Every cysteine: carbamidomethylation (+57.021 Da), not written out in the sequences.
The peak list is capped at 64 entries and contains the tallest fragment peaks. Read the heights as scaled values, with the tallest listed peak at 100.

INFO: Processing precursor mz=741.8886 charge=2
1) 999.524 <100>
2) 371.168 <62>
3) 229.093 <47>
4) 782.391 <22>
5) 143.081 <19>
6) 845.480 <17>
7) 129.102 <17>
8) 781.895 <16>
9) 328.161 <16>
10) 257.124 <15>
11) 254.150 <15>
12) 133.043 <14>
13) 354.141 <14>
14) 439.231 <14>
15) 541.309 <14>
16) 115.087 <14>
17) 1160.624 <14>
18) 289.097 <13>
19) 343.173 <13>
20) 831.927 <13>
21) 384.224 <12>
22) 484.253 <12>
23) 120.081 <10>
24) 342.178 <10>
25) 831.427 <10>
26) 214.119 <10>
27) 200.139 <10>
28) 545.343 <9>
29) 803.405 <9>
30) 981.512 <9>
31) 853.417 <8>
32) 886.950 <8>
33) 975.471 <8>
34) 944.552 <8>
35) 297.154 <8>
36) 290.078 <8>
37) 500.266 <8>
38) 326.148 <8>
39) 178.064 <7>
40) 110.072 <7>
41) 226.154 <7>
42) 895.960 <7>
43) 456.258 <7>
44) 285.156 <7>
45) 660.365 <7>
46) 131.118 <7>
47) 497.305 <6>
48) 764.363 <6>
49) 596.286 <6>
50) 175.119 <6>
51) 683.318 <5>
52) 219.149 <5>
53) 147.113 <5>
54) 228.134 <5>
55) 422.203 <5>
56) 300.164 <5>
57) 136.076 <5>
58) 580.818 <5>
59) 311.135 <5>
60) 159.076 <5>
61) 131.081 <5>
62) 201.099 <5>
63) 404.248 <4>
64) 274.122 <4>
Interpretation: [Carbamyl]-VNNIPVFDHSVAK
Confidence: high
Could also be: none
Molecular formula: C66H103N19O20
Error: -0.0 ppm
Matched intensity: 56%
Cleavages seen: 8 of 12
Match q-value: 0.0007
Taxon: Nematostella vectensis
Observed mass: 1481.763 Da
Identified fragments:
1) 999.524 <100> = y9
2) 371.168 <62> = b3
3) 229.093 <47> = internal-NN
4) 782.391 <22> = ?
5) 143.081 <19> = b1
6) 845.480 <17> = ?
7) 129.102 <17> = y1-18
8) 781.895 <16> = ?
9) 328.161 <16> = ?
10) 257.124 <15> = b2
11) 254.150 <15> = ?
12) 133.043 <14> = ?
13) 354.141 <14> = b3-17
14) 439.231 <14> = internal-NNIP
15) 541.309 <14> = y5
16) 115.087 <14> = a1
17) 1160.624 <14> = ?
18) 289.097 <13> = ?
19) 343.173 <13> = a3
20) 831.927 <13> = ?
21) 384.224 <12> = ?
22) 484.253 <12> = b4
23) 120.081 <10> = imm(F)
24) 342.178 <10> = internal-NNI
25) 831.427 <10> = ?
26) 214.119 <10> = ?
27) 200.139 <10> = y2-18
28) 545.343 <9> = ?
29) 803.405 <9> = y7
30) 981.512 <9> = y9-18
31) 853.417 <8> = ?
32) 886.950 <8> = ?
33) 975.471 <8> = ?
34) 944.552 <8> = ?
35) 297.154 <8> = ?
36) 290.078 <8> = ?
37) 500.266 <8> = y9^2+
38) 326.148 <8> = ?
39) 178.064 <7> = ?
40) 110.072 <7> = imm(H)
41) 226.154 <7> = ?
42) 895.960 <7> = ?
43) 456.258 <7> = a4
44) 285.156 <7> = ?
45) 660.365 <7> = ?
46) 131.118 <7> = ?
47) 497.305 <6> = ?
48) 764.363 <6> = ?
49) 596.286 <6> = internal-PVFDH
50) 175.119 <6> = ?
51) 683.318 <5> = internal-PVFDHS
52) 219.149 <5> = ?
53) 147.113 <5> = y1
54) 228.134 <5> = internal-NI
55) 422.203 <5> = ?
56) 300.164 <5> = ?
57) 136.076 <5> = ?
58) 580.818 <5> = ?
59) 311.135 <5> = ?
60) 159.076 <5> = ?
61) 131.081 <5> = ?
62) 201.099 <5> = internal-NN-28
63) 404.248 <4> = y4
64) 274.122 <4> = ?

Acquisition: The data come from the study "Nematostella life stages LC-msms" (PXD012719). In terms of species, the sample is from Nematostella vectensis. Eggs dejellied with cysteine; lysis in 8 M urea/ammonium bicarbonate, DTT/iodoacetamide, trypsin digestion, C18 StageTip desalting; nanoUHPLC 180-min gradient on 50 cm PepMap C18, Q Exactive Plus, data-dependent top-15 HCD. enzyme=trypsin. Fragmentation method: HCD.